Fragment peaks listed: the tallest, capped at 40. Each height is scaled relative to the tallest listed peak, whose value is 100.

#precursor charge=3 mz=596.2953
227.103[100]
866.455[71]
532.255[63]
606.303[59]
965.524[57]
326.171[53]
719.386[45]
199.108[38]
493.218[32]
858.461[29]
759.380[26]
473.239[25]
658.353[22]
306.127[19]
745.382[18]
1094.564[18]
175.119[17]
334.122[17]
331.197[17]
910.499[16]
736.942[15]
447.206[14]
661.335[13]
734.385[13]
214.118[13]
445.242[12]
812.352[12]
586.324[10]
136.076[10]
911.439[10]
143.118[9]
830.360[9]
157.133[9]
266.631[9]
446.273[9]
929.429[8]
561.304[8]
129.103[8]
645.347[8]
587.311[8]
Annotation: 175.119: y1, 532.255: y4, 266.631: y4^2+, 759.380: y6, 830.360: b7, 929.429: b8, 812.352: b7-H2O
Likeliest peptide: AQHFC[+57.0215]VSVVNIPMER, 0.90
Modified residues: carbamidomethylation on C5
Elemental formula: C77H123N23O22S2
Monoisotopic mass: 1785.8654 Da
Error: -0.8 ppm
Matched intensity: 15%
Bond coverage: 5 of 14
From protein: Uncharacterized protein (PSYICH_LOCUS5812, A0A9P0CUI4)

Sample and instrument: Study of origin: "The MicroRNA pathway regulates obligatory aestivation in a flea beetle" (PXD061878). The sample derives from Psylliodes chrysocephalus. Sample details: material: whole body, adult females (pool of 4). Protein cleavage by trypsin. Peptides were fragmented with HCD and the spectra were recorded on Q Exactive.